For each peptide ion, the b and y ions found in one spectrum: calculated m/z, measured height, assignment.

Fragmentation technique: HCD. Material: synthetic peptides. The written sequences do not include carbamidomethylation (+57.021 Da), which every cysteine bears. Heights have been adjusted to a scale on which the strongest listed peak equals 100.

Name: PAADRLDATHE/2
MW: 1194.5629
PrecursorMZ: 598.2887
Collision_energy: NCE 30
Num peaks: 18
169.097 27 b2
240.134 10 b3
285.119 92 y2
355.161 11 b4
386.167 8 y3
456.233 8 b9++
457.204 22 y4
511.262 27 b5
514.244 11 y9++
524.762 77 b10++
549.762 17 y10++
739.373 49 b7
810.410 27 b8
841.416 16 y7
911.458 100 b9
956.443 11 y8
1027.480 18 y9
1098.517 17 y10

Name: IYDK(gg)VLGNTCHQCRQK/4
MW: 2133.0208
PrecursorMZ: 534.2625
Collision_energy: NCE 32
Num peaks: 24
147.113 10 y1
277.155 11 b2
392.182 2 b3
428.714 3 y6++
430.193 3 y10+++
467.887 3 y11+++
508.729 5 y7++
559.253 9 y8++
581.623 4 y13+++
591.303 5 y4
616.275 19 y9++
619.965 7 y14+++
620.626 7 b14+++
634.320 4 b4
644.785 100 y10++
674.320 16 y15+++
701.327 83 y11++
719.362 8 y5
733.388 16 b5
750.862 39 y12++
856.421 8 y6
871.930 5 y13++
929.444 4 y14++
1016.451 3 y7

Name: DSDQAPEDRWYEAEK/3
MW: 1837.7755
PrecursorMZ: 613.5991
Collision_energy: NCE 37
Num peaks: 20
147.113 48 y1
203.066 31 b2
276.155 20 y2
318.093 10 b3
347.193 32 y3
446.152 2 b4
476.235 8 y4
491.243 7 y7++
517.189 6 b5
548.757 11 y8++
613.278 4 y9++
639.298 7 y5
661.804 100 y10++
697.323 44 y11++
761.352 7 y12++
818.866 10 y13++
981.479 7 y7
1096.506 8 y8
1225.548 3 y9
1322.601 15 y10

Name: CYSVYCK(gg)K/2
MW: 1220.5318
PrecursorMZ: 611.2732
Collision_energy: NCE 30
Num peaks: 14
147.113 5 y1
324.101 31 b2
356.676 1 y4++
389.251 17 y2
406.210 1 y5++
411.133 25 b3
449.726 1 y6++
510.202 3 b4
531.258 3 y7++
549.281 30 y3
712.345 66 y4
811.413 25 y5
898.445 100 y6
1061.508 8 y7

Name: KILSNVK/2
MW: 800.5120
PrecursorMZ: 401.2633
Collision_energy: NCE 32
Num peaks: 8
147.113 53 y1
242.186 6 b2
246.181 13 y2
360.224 13 y3
447.256 35 y4
556.345 3 b5
560.340 100 y5
673.424 59 y6